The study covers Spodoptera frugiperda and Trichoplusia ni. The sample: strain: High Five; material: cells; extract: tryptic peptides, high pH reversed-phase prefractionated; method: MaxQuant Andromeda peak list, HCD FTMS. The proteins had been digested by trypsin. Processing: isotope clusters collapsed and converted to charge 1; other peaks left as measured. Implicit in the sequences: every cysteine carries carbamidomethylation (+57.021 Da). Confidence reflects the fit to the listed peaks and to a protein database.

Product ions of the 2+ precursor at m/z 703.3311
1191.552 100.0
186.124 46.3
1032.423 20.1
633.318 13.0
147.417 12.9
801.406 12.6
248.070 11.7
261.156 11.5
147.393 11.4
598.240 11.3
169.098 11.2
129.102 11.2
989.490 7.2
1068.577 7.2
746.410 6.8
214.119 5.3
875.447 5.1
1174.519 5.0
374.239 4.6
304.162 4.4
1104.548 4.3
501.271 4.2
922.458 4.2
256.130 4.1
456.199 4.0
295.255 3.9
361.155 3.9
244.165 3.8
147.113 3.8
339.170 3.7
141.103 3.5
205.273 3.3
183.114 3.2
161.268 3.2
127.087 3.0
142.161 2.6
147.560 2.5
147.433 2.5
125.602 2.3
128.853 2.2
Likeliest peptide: SCVHNFATDLNK - almost certain
Modifications: only the fixed ones
Matched intensity: 20%
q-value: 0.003
Taxon: Trichoplusia ni
Observed mass: 1404.648 Da
Fragment matches: y1 (147.113); y2 (261.156); y3 (374.239); y8 (922.458); b2 (248.070); b5 (598.240); b9 (1032.423); y1-H2O (129.102)